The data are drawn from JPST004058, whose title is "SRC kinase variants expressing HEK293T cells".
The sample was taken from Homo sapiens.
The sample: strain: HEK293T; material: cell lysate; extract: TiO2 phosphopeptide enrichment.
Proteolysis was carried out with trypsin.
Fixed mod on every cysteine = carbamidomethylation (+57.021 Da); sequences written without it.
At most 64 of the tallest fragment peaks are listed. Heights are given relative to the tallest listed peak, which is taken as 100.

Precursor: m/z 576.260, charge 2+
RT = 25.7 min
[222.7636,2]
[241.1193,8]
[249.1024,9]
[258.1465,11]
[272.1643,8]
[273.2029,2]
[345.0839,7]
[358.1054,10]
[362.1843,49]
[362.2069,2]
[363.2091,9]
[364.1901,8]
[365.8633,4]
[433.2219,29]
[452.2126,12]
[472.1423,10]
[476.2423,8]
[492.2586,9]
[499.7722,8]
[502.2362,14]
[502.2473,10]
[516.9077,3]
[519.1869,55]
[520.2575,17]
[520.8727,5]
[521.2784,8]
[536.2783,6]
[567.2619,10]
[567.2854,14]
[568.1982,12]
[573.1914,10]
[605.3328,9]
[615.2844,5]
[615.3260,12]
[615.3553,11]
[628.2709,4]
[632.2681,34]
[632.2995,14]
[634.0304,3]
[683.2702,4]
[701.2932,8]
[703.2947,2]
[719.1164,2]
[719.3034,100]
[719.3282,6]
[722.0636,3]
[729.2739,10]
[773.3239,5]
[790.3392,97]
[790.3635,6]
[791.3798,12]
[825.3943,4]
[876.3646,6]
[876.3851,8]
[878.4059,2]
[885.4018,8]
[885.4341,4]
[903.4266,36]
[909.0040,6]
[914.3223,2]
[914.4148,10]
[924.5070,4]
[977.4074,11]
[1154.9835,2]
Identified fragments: 719.30 (y5); 790.34 (y6); 519.19 (y3); 362.18 (b3); 903.43 (y7); 632.27 (y4); 433.22 (b4); 520.26 (b5); 502.24 (b5-H2O); 452.21 (y7^2); 615.33 (b6-H2O); 258.15 (y2-H2O); 567.26 (parent-H2O^2); 492.26 (a5); 249.10 (b2); 701.29 (y5-H2O); 885.40 (y7-H2O); 876.36 (b7); 773.32 (y6-NH3)
Possible peptides: {"[Gln->pyro-Glu]-QHLASIY[Phospho]EK": "confident"}
Formula: C49H75N12O18P
Theoretical neutral mass: 1150.5060 Da
Explained intensity: 63%
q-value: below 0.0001
Source protein: COP9 signalosome complex subunit 4 (COPS4, Q9BT78)
Residues: 108-116
Taxon: Homo sapiens
Measured neutral mass: 1150.505 Da